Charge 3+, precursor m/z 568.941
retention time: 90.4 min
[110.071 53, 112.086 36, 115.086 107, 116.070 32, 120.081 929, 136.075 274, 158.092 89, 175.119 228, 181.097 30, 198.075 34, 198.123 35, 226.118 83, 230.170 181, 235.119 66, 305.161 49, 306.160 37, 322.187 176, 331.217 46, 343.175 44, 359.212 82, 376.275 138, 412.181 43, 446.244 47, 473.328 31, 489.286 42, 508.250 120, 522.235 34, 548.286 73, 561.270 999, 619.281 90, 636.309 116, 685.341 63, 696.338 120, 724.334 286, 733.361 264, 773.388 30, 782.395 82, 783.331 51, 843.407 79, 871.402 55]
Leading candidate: (tmt)-ESDYFTPQGEFR
Reliability: 99%
Next best: none
PTMs: a TMT 6/10/11-plex tag on the N-terminus | Chemical formula: C74[13C]4H110N17[15N]O25 | Calculated monoisotopic mass: 1703.7994 Da | Matched intensity: 82% | Cleavages seen: 11 of 11 | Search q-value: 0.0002 | Measured neutral mass: 1703.801 Da | Residues the ladder does not order: none
Marked peaks:
[110.071 53 (unknown), 112.086 36 (immonium R-NH3), 115.086 107 (unknown), 116.070 32 (unknown), 120.081 929 (immonium F), 136.075 274 (immonium Y), 158.092 89 (y1-NH3), 175.119 228 (y1), 181.097 30 (unknown), 198.075 34 (unknown), 198.123 35 (unknown), 226.118 83 (y3(2+)), 230.170 181 (intact tag), 235.119 66 (unknown), 305.161 49 (y2-NH3), 306.160 37 (unknown), 322.187 176 (y2), 331.217 46 (a1), 343.175 44 (unknown), 359.212 82 (b1), 376.275 138 (unknown), 412.181 43 (internal PQGE), 446.244 47 (b2), 473.328 31 (unknown), 489.286 42 (unknown), 508.250 120 (y4), 522.235 34 (unknown), 548.286 73 (unknown), 561.270 999 (b3), 619.281 90 (y5-NH3), 636.309 116 (y5), 685.341 63 (unknown), 696.338 120 (a4), 724.334 286 (b4), 733.361 264 (y6), 773.388 30 (unknown), 782.395 82 (unknown), 783.331 51 (unknown), 843.407 79 (a5), 871.402 55 (b5)]

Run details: The analysed material came from Homo sapiens. Sample details: strain: KKU-213; material: biliary tract cancer cells; extract: whole proteome. The digesting enzyme was trypsin. Instrument: Q Exactive.